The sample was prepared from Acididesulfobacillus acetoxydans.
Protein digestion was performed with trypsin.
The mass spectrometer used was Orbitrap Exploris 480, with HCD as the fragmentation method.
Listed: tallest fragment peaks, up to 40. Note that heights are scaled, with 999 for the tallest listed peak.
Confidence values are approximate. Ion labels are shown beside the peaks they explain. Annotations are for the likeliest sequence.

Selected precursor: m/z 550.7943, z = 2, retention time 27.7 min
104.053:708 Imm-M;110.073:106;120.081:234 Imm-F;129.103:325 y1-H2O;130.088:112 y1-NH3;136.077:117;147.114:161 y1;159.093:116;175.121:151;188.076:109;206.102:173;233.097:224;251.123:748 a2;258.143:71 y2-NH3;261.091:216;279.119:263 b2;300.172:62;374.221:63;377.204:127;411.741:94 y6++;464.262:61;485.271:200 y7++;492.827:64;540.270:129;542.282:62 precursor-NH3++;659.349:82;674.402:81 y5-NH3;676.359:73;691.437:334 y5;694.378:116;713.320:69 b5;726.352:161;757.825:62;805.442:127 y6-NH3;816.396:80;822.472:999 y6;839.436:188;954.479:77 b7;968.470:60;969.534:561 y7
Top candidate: MFMFRLQK (0.99)
Formula: C51H81N13O10S2
Theoretical neutral mass: 1099.5671 Da
Share of listed intensity explained: 67%
Backbone bonds with an ion: 5 of 7
Likely interfering peptide: MELWYTEK/2 at m/z 550.26, with b2 261.091, y3 377.204, y4 540.270, y5 726.352, y6 839.436